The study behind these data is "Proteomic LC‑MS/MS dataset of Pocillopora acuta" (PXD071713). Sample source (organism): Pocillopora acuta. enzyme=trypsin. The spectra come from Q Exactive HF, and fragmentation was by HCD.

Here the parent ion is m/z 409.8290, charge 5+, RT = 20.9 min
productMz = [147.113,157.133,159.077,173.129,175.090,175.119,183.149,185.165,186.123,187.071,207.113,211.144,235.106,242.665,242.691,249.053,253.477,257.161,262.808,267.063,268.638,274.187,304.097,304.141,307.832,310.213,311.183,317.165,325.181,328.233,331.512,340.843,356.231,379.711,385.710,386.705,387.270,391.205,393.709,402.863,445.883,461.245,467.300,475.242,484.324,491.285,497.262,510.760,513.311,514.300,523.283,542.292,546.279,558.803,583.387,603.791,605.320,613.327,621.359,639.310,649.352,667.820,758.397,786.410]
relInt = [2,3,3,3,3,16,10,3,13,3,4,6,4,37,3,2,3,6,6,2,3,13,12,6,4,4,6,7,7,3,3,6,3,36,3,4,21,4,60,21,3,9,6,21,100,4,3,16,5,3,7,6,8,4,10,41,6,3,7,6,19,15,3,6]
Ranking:
#1 HGRNALHYAADAGKVPIVR, near certain
PTMs: none
Theoretical neutral mass: 2044.1079 Da
Intensity explained: 77%
Neutral mass: 2044.109 Da
Order not fixed by the main ion series: H1-A5
Fragment annotation:
y1: 175.119
y2: 274.187
y3: 387.270
y4: 484.324
y4++: 242.665
y5: 583.387
y10++: 513.311
b5++: 268.638
b6: 649.352
b6++: 325.181
b7: 786.410
b7++: 393.709
b7+++: 262.808
b8++: 475.242
b8+++: 317.165
b9++: 510.760
b9+++: 340.843
b10++: 546.279
b11++: 603.791
b11+++: 402.863
b12++: 639.310
b13++: 667.820
y2-NH3: 257.161
y4-NH3: 467.300
y12-H2O++: 621.359
internal AD-CO: 159.077
internal PI-CO: 183.149
internal GK: 186.123
internal AD: 187.071
internal YA-CO: 207.113
internal PI: 211.144
internal YA: 235.106
internal VPI: 310.213
internal AGKV: 356.231